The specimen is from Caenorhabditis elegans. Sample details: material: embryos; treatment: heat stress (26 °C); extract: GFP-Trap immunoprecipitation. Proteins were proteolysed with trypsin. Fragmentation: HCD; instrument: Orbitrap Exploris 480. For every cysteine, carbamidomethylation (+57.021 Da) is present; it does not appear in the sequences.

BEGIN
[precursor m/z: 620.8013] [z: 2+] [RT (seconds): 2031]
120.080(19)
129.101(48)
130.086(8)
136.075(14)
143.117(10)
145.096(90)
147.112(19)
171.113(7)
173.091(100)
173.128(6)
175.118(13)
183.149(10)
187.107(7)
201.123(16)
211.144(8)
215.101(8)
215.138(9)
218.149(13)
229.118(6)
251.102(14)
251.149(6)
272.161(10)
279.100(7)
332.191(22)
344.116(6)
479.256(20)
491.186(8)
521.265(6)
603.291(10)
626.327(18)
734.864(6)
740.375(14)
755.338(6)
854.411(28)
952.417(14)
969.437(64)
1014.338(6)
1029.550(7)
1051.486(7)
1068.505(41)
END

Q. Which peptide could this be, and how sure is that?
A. TAVDNNFFNAK (prob. 0.99)

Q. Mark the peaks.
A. 120.080 imm. F, 129.101 y1-H2O, 130.086 y1-NH3, 143.117 internal AV-CO, 145.096 a2, 147.112 y1, 171.113 internal AV, 173.091 b2, 187.107 internal VD-CO, 201.123 y2-NH3, 215.101 internal VD, 218.149 y2, 272.161 b3, 332.191 y3, 344.116 internal DNN, 479.256 y4, 491.186 internal DNNF, 626.327 y5, 740.375 y6, 854.411 y7, 952.417 y8-NH3, 969.437 y8, 1051.486 y9-NH3, 1068.505 y9

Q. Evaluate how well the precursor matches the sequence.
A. m/z (calc) = 620.8015; error = -0.3 ppm.